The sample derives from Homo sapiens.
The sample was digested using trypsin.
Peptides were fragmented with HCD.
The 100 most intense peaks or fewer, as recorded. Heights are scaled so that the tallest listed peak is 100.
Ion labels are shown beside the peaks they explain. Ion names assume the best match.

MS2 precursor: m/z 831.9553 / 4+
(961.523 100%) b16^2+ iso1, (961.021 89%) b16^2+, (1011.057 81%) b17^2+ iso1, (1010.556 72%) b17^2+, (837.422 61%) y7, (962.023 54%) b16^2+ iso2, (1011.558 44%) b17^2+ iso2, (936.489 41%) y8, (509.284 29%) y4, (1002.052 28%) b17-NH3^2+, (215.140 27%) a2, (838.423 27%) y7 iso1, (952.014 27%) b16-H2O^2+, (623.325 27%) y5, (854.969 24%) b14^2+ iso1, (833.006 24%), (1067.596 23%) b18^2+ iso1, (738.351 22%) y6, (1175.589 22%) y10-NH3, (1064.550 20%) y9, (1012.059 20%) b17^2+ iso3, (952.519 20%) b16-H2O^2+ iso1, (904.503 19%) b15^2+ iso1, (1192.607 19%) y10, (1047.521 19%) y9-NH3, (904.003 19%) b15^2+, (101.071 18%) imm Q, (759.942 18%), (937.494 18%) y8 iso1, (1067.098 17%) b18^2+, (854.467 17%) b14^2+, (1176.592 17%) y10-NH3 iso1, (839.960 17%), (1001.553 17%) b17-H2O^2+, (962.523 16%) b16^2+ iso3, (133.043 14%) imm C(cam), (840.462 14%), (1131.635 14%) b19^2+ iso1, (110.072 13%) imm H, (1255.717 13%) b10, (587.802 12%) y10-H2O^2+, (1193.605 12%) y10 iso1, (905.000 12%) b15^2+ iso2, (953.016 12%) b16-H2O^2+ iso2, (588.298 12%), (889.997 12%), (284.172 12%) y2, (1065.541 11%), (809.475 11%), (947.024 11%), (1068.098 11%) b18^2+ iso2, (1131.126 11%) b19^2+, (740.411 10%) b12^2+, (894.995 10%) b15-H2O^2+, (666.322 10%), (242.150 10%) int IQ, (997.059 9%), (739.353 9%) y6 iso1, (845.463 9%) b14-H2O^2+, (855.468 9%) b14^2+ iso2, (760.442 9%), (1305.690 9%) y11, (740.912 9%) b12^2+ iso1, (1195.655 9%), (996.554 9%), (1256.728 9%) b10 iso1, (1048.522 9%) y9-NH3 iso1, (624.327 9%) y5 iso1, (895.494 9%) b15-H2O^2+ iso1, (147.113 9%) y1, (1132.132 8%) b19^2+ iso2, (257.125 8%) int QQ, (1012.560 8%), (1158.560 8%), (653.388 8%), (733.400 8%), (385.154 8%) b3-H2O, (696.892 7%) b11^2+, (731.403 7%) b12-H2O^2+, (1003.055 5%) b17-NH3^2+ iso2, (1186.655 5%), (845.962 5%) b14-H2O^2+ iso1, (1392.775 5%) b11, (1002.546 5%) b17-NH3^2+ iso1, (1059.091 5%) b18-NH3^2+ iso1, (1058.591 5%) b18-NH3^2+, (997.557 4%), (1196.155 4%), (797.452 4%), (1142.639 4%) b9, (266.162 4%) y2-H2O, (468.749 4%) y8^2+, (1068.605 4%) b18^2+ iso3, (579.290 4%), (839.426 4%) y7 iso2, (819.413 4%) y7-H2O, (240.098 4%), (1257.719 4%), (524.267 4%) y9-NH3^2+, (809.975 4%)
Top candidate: EIC(+57.02)PLIRIFIHSLDVNVIQQVVDNPQHK (confidence 99%)
Modifications: carbamidomethylation on C3
Elemental formula: C149H242N42O42S
Calculated mass: 3323.7813 Da
Precursor mass error: +3.3 ppm
Intensity explained: 85%
Bonds covered: 17 of 27
Protein: BPI fold-containing family A member 2 (BPIFA2, Q96DR5)
Organism: Homo sapiens
Residues the ladder does not order: E1-F9, L13-D14, P25-Q26